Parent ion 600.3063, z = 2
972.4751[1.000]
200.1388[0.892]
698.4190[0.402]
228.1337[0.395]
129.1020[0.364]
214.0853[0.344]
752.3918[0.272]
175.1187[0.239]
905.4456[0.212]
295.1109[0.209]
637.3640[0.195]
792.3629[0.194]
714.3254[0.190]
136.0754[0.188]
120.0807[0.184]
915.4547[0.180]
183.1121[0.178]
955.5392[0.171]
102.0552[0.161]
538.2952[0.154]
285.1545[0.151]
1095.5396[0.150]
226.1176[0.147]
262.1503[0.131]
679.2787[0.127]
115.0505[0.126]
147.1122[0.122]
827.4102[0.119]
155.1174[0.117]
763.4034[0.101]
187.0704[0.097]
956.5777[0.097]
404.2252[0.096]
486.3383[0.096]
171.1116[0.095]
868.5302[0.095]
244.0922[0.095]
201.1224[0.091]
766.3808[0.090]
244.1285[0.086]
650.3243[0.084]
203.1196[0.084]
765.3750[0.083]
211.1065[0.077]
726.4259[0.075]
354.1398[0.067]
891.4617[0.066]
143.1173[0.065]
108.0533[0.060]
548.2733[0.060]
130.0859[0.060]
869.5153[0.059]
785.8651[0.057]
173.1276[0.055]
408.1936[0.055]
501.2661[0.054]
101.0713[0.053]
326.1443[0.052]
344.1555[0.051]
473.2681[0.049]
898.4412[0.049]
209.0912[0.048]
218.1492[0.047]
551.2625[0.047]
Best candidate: NLGYDVTYVR (almost certain)
Molecular formula: C54H82N14O17
Error: -0.2 ppm
Share of listed intensity explained: 38%
Order taken from the database: N1-L2, T7-V9
Labelled peaks: Imm-Y 136.0754 | y1 175.1187 | a2 200.1388 | b2-NH3 211.1065 | b2 228.1337 | b3 285.1545 | y4 538.2952 | y5 637.3640 | y6 752.3918 | y7 915.4547 | y8 972.4751
Further peaks fit a co-eluting peptide: GGEGAIYM(ox)WAK (2+), giving b2 115.0505 | y1 147.1122 | y2 218.1492 | b3 244.0922 | y3 404.2252 | y4 551.2625 | y5 714.3254 | y6 827.4102 | y7 898.4412

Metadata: Taxonomy: Marchantia polymorpha. Recorded for this sample: run type: fraction series; material: thallus with rhizoids; pooled conditions: Tak-1, Tak-2, Mpfer-1, Mpmri-1; extract: strong cation exchange fractionation; fraction: SCX fraction 6. The protease used was trypsin. How were the spectra acquired? On Q Exactive Plus, using HCD.